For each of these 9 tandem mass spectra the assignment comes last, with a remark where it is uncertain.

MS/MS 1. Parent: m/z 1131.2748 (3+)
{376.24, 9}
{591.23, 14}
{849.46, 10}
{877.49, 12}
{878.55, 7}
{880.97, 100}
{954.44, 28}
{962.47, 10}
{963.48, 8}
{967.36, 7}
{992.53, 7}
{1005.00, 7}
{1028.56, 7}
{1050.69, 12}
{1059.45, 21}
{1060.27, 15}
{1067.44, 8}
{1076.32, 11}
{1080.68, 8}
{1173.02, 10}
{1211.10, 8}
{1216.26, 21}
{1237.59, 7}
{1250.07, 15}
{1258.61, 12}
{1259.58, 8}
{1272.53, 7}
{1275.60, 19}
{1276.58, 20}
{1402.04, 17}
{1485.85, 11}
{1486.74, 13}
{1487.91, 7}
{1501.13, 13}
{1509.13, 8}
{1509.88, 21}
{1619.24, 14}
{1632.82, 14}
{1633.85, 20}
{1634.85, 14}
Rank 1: no reliable match

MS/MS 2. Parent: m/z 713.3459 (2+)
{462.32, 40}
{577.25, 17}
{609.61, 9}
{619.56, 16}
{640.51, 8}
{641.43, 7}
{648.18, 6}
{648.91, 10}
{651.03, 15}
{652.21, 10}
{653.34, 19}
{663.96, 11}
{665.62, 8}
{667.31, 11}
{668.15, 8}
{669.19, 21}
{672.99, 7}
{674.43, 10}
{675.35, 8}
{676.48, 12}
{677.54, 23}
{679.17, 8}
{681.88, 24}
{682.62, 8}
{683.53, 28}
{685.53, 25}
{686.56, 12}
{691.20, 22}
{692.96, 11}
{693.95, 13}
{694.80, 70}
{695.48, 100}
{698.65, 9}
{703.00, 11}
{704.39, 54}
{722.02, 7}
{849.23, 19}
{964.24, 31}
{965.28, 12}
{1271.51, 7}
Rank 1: no confident match

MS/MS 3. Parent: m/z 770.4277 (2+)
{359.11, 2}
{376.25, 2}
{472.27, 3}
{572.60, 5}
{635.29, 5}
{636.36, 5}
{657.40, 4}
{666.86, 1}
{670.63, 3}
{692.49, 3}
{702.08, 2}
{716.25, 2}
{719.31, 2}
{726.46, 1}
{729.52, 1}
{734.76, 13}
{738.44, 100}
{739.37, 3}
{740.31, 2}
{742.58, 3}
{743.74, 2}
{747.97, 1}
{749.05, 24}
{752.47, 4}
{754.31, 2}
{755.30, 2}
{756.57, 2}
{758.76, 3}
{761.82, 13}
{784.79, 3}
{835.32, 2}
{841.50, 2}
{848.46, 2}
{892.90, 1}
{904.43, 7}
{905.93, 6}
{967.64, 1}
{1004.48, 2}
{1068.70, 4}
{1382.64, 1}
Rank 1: (+229.16)-ELYGPDLM(+15.99)K(+229.16) (confidence 99%)
Monoisotopic mass: 1538.8420 Da | Order taken from the database: P5-D6, L7-M8
Ion assignments: 359.11 [b1], 376.25 [y1], 472.27 [b2], 635.29 [b3], 636.36 [y3], 692.49 [b4], 904.43 [b6]

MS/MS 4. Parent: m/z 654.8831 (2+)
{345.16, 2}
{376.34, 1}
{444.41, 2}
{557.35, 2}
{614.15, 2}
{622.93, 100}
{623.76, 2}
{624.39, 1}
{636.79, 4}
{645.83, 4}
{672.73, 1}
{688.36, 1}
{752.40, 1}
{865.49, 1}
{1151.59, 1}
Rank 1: no confident match

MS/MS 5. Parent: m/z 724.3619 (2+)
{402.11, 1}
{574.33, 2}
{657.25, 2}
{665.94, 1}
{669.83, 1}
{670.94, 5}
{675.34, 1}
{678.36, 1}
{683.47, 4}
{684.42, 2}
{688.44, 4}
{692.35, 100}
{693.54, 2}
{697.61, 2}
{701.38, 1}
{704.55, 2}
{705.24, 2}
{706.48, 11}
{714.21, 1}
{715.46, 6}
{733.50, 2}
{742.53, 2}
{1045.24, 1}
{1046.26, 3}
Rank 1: unidentified

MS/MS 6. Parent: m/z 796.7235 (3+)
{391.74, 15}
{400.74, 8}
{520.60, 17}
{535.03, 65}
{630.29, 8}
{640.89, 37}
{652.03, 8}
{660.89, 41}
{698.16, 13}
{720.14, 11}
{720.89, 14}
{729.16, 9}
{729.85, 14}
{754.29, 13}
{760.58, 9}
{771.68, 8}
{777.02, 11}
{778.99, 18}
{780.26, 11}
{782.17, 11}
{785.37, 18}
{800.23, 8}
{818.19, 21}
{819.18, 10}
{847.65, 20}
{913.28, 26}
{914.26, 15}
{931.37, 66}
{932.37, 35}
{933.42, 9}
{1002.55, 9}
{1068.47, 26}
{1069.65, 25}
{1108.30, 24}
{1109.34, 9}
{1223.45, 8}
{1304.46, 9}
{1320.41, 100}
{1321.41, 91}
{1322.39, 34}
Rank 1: (+229.16)-NASQTSLHPDNFSNC(+57.02)TPIR (confidence 99%)
Monoisotopic mass: 2387.1491 Da | Order taken from the database: N1-Q4, T5-S6, S13-T16, P17-R19
Ion assignments: 400.74 [b6-H2O^2], 535.03 [b8^2], 630.29 [b4], 640.89 [b10^2], 660.89 [y11^2], 698.16 [b11^2], 720.14 [y12-H2O^2], 729.16 [y12^2], 771.68 [b12^2], 800.23 [b6-H2O], 818.19 [b6], 819.18 [b6 iso1], 913.28 [b7-H2O], 914.26 [b7-H2O iso1], 931.37 [b7], 932.37 [b7 iso1], 1002.55 [b16^2], 1068.47 [b8], 1108.30 [y9], 1109.34 [y9 iso1], 1223.45 [y10], 1320.41 [y11], 1321.41 [y11 iso1]

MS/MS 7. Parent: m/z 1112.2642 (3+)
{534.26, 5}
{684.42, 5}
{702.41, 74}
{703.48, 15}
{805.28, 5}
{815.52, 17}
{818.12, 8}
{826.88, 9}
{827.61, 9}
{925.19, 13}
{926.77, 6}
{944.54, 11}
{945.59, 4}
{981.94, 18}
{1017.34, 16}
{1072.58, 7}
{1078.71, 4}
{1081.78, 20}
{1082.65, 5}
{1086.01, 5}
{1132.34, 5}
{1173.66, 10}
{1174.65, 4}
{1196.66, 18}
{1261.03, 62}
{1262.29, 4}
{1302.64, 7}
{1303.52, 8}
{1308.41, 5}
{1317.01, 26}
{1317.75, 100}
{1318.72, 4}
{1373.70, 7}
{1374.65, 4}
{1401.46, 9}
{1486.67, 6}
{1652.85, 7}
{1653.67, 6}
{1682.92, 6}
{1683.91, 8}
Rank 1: no confident match

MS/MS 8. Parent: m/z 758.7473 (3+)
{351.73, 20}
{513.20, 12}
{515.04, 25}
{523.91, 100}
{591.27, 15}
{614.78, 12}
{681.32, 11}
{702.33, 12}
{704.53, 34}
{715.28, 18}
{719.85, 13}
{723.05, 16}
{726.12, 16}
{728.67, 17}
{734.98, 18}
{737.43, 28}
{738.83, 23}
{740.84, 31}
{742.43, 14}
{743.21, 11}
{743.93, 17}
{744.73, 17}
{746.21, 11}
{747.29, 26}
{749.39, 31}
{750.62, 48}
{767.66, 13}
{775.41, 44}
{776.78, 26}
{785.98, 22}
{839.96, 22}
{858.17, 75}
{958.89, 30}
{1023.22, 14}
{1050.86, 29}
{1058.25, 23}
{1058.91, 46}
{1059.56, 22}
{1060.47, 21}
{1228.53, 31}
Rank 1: no reliable match

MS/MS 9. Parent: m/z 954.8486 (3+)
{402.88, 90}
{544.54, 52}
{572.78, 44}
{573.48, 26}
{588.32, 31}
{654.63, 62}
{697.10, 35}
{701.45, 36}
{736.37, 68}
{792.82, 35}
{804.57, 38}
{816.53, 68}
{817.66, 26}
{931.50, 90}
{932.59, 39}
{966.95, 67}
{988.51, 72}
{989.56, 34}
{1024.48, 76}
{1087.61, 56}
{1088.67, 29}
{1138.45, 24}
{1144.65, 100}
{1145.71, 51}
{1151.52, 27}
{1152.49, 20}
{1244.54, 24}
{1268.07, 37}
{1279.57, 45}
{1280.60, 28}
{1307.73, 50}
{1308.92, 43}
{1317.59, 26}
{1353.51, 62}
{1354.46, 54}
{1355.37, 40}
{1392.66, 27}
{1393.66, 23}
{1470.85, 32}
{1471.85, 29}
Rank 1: (+229.16)-VC(+57.02)VLDDGYQIYYGPADK(+229.16)AK(+229.16) (confidence 99%)
Monoisotopic mass: 2861.5242 Da | Order taken from the database: C2-V3, P14-D16, K17-A18
Ion assignments: 402.88 [y3^2], 544.54 [y6^2], 588.32 [b3], 654.63 [y8^2], 697.10 [b10^2], 701.45 [b4], 736.37 [y9^2], 792.82 [y10^2], 804.57 [y3], 816.53 [b5], 817.66 [b5 iso1], 931.50 [b6], 932.59 [b6 iso1], 966.95 [y13^2], 988.51 [b7], 989.56 [b7 iso1], 1024.48 [y14^2], 1087.61 [y6], 1088.67 [y6 iso1], 1138.45 [y16^2], 1144.65 [y7], 1145.71 [y7 iso1], 1151.52 [b8], 1152.49 [b8 iso1], 1244.54 [b18^2], 1268.07 [y18^2], 1279.57 [b9], 1280.60 [b9 iso1], 1307.73 [y8], 1308.92 [y8 iso1], 1392.66 [b10], 1393.66 [b10 iso1], 1470.85 [y9], 1471.85 [y9 iso1]

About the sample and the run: The specimen is from Saccharomyces cerevisiae. Yeast proteome changes during the heat shock response were quantified with TMT 2-plex labelling to assess the precision of peptide-level quantitation using multinotch MS3. Each labelled mix combines two conditions, was fractionated by basic-pH reversed-phase chromatography, and was analysed as a series of fractions; three such experiments were run. Reduction (TCEP), alkylation (iodoacetamide), chloroform-methanol cleanup, trypsin digestion, Sep-Pak desalting, TMT 2-plex labelling, basic-pH C18 fractionation into super-fractions, nano-LC C18 on Orbitrap Fusion/Lumos with CID MS2 ion trap and SPS-HCD MS3 (multinotch). Fragment tolerance: 0.5 m/z.